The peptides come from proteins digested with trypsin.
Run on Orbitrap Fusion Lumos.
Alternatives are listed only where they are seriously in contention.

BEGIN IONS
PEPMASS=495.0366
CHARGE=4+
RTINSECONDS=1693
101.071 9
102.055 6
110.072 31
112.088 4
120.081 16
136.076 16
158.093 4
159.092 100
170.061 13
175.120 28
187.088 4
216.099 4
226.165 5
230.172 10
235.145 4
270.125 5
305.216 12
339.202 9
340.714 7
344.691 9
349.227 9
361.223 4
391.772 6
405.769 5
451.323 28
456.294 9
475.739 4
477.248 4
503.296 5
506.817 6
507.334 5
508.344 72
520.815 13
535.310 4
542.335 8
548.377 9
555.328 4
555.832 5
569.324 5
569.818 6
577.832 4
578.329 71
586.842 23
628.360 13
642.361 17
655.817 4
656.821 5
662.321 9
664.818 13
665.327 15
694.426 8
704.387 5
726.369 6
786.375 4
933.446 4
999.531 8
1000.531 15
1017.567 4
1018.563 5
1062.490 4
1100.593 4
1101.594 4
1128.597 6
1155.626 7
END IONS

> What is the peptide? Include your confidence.
[TMTpro]-RVHLTEDQWGK[TMTpro]
ID confidence: 0.99

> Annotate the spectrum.
451.323 -> y1 | 226.165 -> y1^2 | 508.344 -> y2 | 694.426 -> y3 | 349.227 -> b3^2 | 405.769 -> b4^2 | 456.294 -> b5^2 | 520.815 -> b6^2 | 578.329 -> b7^2 | 642.361 -> b8^2 | 339.202 -> y3-NH3^2 | 340.714 -> b3-NH3^2 | 569.324 -> b7-H2O^2 | 569.818 -> b7-NH3^2 | 101.071 -> Imm-Q | 102.055 -> Imm-E | 110.072 -> Imm-H | 112.088 -> Imm-R-NH3 | 159.092 -> Imm-W | 305.216 -> tag ion

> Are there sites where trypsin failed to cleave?
Yes; the enzyme missed 1, after R1.

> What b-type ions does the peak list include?
b3, b4, b5, b6, b7 and b8.